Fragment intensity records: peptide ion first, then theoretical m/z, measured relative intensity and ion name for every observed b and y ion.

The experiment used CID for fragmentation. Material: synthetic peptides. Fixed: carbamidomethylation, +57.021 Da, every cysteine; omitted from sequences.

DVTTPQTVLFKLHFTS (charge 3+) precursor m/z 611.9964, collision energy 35
207.098 1 y2
215.103 8 b2
246.116 1 y4^2+
316.150 3 b3
354.166 1 y3
417.198 1 b4
440.240 1 y7^2+
491.225 1 y4
514.251 2 b5
546.316 1 y9^2+
596.840 1 y10^2+
604.309 1 y5
615.840 1 b11^2+
642.309 1 b6
660.869 15 y11^2+
672.382 1 b12^2+
709.396 33 y12^2+
732.404 1 y6
740.912 1 b13^2+
743.357 1 b7
759.919 21 y13^2+
810.443 100 y14^2+
814.446 1 b14^2+
842.425 1 b8
859.977 1 y15^2+
864.970 9 b15^2+
879.472 1 y7
955.509 1 b9
992.556 1 y8
1091.625 1 y9
1192.672 1 y10
1230.673 1 b11

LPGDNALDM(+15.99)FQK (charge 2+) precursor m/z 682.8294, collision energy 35
211.144 1 b2
268.166 1 b3
275.171 1 y2
383.193 6 b4
399.197 1 y6^2+
422.240 3 y3
491.737 1 y8^2+
497.235 2 b5
549.250 1 y9^2+
568.273 4 b6
569.275 23 y4
577.761 1 y10^2+
626.287 100 y11^2+
796.384 18 b8
797.386 20 y6
868.423 7 y7
943.419 5 b9
982.466 11 y8
1090.487 5 b10
1097.493 2 y9
1154.515 15 y10
1218.546 5 b11
1251.567 1 y11

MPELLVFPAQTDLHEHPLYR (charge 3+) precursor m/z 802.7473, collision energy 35
229.101 1 b2
338.182 2 y2
343.193 1 y5^2+
358.143 6 b3
451.266 1 y3
471.227 7 b4
476.243 1 y7^2+
532.785 4 y8^2+
548.319 6 y4
584.311 17 b5
590.299 1 y9^2+
683.380 17 b6
685.378 7 y5
704.852 2 y11^2+
740.371 2 y12^2+
788.897 55 y13^2+
814.421 4 y6
830.448 7 b7
861.432 2 b15^2+
862.431 100 y14^2+
911.965 57 y15^2+
927.501 1 b8
929.961 2 b16^2+
951.480 3 y7
968.507 57 y16^2+
978.488 1 b17^2+
998.538 2 b9
1025.049 27 y17^2+
1064.564 4 y8
1089.571 11 y18^2+
1116.562 1 b19^2+
1126.597 1 b10
1138.097 13 y19^2+
1179.591 1 y9
1227.644 1 b11
1280.638 1 y10
1342.671 1 b12
1408.697 1 y11
1455.755 1 b13
1479.734 1 y12
1576.787 1 y13

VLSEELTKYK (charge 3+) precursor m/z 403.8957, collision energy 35
147.113 2 y1
155.592 1 y2^2+
213.160 74 b2
219.639 1 y3^2+
270.163 1 y4^2+
300.192 2 b3
310.176 3 y2
326.705 8 y5^2+
391.226 5 y6^2+
429.234 1 b4
438.271 2 y3
450.755 1 b8^2+
455.748 3 y7^2+
532.287 4 b9^2+
539.319 7 y4
555.806 100 y9^2+
558.277 3 b5
652.403 3 y5
671.361 1 b6
772.409 1 b7
781.445 4 y6
900.504 1 b8
910.488 1 y7
997.520 1 y8

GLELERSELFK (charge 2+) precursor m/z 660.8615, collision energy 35
294.181 29 y2
300.155 6 b3
312.174 1 y5^2+
390.224 3 y6^2+
393.211 1 b7^2+
407.265 24 y3
413.239 3 b4
454.745 3 y7^2+
457.733 4 b8^2+
511.287 32 y8^2+
514.275 10 b9^2+
536.308 5 y4
542.282 6 b5
575.809 29 y9^2+
587.809 5 b10^2+
623.340 9 y5
632.351 23 y10^2+
698.383 8 b6
779.441 24 y6
785.415 5 b7
908.484 14 y7
914.458 69 b8
1021.568 14 y8
1027.542 100 b9
1150.610 7 y9
1174.610 85 b10

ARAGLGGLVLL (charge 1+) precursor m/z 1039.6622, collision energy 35
299.183 6 b3
344.254 1 y3
356.204 7 b4
457.338 1 y4
469.288 21 b5
514.360 1 y5
526.310 12 b6
571.381 1 y6
583.331 14 b7
684.465 1 y7
696.415 20 b8
741.487 2 y8
795.484 43 b9
812.524 5 y9
908.568 100 b10
968.625 7 y10

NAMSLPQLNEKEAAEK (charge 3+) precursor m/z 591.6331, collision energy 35
186.087 3 b2
274.140 1 y5^2+
276.155 1 y2
317.128 6 b3
338.187 1 y6^2+
347.193 1 y3
404.160 2 b4
418.230 1 y4
459.730 1 y8^2+
516.272 1 y9^2+
517.244 2 b5
580.301 5 y10^2+
614.297 1 b6
628.828 19 y11^2+
675.367 1 y6
678.335 1 b12^2+
685.370 11 y12^2+
713.853 1 b13^2+
728.886 72 y13^2+
742.355 1 b7
749.372 1 b14^2+
794.406 100 y14^2+
804.410 1 y7
829.925 4 y15^2+
855.439 1 b8
918.453 1 y8
969.482 1 b9
1031.537 1 y9
1226.620 1 b11
1256.648 1 y11

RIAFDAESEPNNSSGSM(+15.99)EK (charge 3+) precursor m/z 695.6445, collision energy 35
212.099 1 y3^2+
270.192 1 b2
276.155 2 y2
284.126 1 y5^2+
337.685 1 b6^2+
341.230 2 b3
371.158 2 y7^2+
402.206 3 b7^2+
423.191 3 y3
428.179 2 y8^2+
445.722 3 b8^2+
485.201 1 y9^2+
488.298 2 b4
510.223 16 y4
510.243 16 b9^2+
533.727 100 y10^2+
567.244 6 y5
598.248 5 y11^2+
603.325 6 b5
615.791 4 b11^2+
641.764 7 y12^2+
654.276 13 y6
672.813 15 b12^2+
674.362 9 b6
706.286 1 y13^2+
716.329 13 b13^2+
741.308 8 y7
759.845 5 b14^2+
788.355 3 b15^2+
799.318 1 y15^2+
803.405 15 b7
831.871 3 b16^2+
855.351 4 y8
890.437 6 b8
905.389 3 b17^2+
964.913 1 y18^2+
969.910 5 b18^2+
1019.479 48 b9
1066.447 34 y10
1195.490 1 y11
1230.575 1 b11
1282.522 1 y12
1431.650 1 b13

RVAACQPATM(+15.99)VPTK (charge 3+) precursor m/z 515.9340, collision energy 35
147.113 1 y1
173.110 1 y3^2+
199.629 1 b4^2+
248.160 1 y2
256.177 1 b2
279.644 27 b5^2+
296.162 1 y5^2+
327.214 5 b3
343.674 52 b6^2+
345.213 10 y3
346.686 3 y6^2+
382.205 1 y7^2+
392.200 9 b7^2+
398.251 21 b4
427.719 21 b8^2+
430.731 100 y8^2+
444.282 4 y4
478.243 6 b9^2+
494.760 12 y9^2+
551.760 4 b10^2+
558.282 15 b5
574.776 3 y10^2+
591.317 6 y5
601.294 12 b11^2+
610.294 1 y11^2+
649.821 4 b12^2+
686.340 55 b6
692.365 30 y6
695.347 1 y13^2+
700.345 2 b13^2+
763.402 6 y7
783.393 1 b7
854.430 1 b8
860.455 59 y8
955.478 1 b9
988.513 1 y9
1148.544 1 y10

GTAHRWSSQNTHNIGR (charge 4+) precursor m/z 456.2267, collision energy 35
159.076 3 b2
173.116 2 y3^2+
175.096 4 b5^3+
175.119 4 y1
184.090 1 b4^2+
230.114 1 b3
230.137 1 y4^2+
232.140 4 y2
233.130 1 y6^3+
237.122 1 b6^3+
262.140 3 b5^2+
266.133 1 b7^3+
271.144 1 y7^3+
295.144 1 b8^3+
298.667 7 y5^2+
342.841 2 y9^3+
345.224 10 y3
349.191 9 y6^2+
355.180 4 b6^2+
367.172 4 b4
371.851 1 y10^3+
375.844 6 b10^3+
406.212 6 y7^2+
409.527 5 b11^3+
433.878 10 y11^3+
442.212 34 b8^2+
459.267 9 y4
470.241 4 y8^2+
493.228 12 b13^3+
506.241 4 b9^2+
513.757 10 y9^2+
523.274 2 b5
530.922 4 b14^3+
531.598 57 y13^3+
549.929 18 b15^3+
555.277 100 y14^3+
557.273 12 y10^2+
563.263 9 b10^2+
596.326 12 y5
613.787 9 b11^2+
650.313 6 y11^2+
682.316 4 b12^2+
697.374 1 y6
709.353 1 b6
728.364 2 y12^2+
739.338 1 b13^2+
796.385 2 b7
811.417 1 y7
824.390 1 b15^2+
883.417 1 b8
939.476 1 y8
1011.476 1 b9
1226.566 1 b11

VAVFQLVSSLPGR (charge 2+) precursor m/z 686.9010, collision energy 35
232.140 2 y2
270.181 2 b3
329.193 100 y3
414.751 1 y8^2+
417.250 2 b4
442.277 40 y4
478.780 1 y9^2+
529.309 29 y5
545.308 5 b5
552.314 4 y10^2+
601.848 4 y11^2+
616.341 50 y6
637.367 1 y12^2+
658.392 23 b6
715.410 32 y7
757.461 31 b7
828.494 17 y8
844.493 10 b8
931.525 13 b9
956.552 10 y9
1044.609 35 b10
1103.621 9 y10
1141.662 3 b11
1198.683 1 b12
1202.689 1 y11
1273.726 1 y12

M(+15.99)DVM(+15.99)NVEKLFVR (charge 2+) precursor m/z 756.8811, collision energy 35
263.070 6 b2
274.187 8 y2
362.138 18 b3
396.242 1 y6^2+
421.256 39 y3
490.215 2 b8^2+
502.798 4 y8^2+
509.173 7 b4
534.340 32 y4
576.316 12 y9^2+
620.291 2 b10^2+
623.216 7 b5
625.850 100 y10^2+
662.435 49 y5
669.825 3 b11^2+
683.363 6 y11^2+
722.285 17 b6
791.477 43 y6
851.327 10 b7
890.546 15 y7
979.422 4 b8
1004.589 29 y8
1092.506 12 b9
1151.624 23 y9
1239.575 4 b10
1250.693 2 y10
1338.643 8 b11
1365.719 1 y11

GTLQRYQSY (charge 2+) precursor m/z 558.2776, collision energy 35
159.076 1 b2
182.081 17 y1
269.113 63 y2
272.160 2 b3
360.195 1 b6^2+
397.172 10 y3
400.219 5 b4
422.701 1 y6^2+
424.225 7 b7^2+
467.741 58 b8^2+
479.243 35 y7^2+
529.767 2 y8^2+
556.320 1 b5
560.235 1 y4
716.336 22 y5
719.383 25 b6
844.395 19 y6
847.442 100 b7
934.474 20 b8
957.479 5 y7